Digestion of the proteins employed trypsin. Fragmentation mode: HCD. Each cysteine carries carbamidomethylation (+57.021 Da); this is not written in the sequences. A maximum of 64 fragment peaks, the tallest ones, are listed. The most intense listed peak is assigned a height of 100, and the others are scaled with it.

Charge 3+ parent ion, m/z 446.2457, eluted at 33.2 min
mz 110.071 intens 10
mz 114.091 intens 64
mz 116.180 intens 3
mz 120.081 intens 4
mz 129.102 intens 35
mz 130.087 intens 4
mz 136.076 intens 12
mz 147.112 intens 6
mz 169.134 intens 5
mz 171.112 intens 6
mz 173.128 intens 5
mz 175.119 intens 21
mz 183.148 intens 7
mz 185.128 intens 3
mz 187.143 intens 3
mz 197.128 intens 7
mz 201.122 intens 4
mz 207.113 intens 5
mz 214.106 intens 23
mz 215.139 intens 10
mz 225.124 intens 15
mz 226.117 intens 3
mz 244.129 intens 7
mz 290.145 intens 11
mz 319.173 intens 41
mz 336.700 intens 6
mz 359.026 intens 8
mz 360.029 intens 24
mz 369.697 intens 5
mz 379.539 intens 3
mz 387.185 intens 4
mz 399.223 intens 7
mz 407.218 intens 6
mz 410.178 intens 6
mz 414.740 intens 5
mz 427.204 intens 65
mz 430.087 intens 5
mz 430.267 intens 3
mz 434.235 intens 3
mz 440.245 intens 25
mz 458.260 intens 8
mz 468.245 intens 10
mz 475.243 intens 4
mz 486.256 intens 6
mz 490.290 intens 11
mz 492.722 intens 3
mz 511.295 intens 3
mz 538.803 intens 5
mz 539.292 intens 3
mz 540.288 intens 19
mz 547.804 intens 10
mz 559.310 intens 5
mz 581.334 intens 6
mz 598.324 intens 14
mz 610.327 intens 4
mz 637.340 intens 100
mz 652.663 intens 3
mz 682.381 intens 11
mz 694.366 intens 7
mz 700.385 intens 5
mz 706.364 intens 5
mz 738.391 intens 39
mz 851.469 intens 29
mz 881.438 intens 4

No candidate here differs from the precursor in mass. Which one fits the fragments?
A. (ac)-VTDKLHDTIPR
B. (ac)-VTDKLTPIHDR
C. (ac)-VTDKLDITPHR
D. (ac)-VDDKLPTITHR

B fits best. Matching the b and y ions to the spectrum gives 8 for A, 16 for B, 8 for C and 3 for D.

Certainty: 99%
Peak identities: 637.340 y5, 427.204 y3, 114.091 a1, 319.173 y5++, 738.391 y6, 851.469 y7, 440.245 prec-H2O+++, 214.106 y3++, 175.119 y1, 540.288 y4, 225.124 b2-H2O, 598.324 y10++, 490.290 y8++, 682.381 b6-H2O, 290.145 y2, 110.071 imm. H, 468.245 b4-H2O, 547.804 y9++, 215.139 a2, 458.260 a4, 244.129 int. DK, 399.223 b7++, 486.256 b4, 581.334 b5-H2O, 410.178 y3-NH3, 369.697 y6++, 700.385 b6, 539.292 y9-NH3++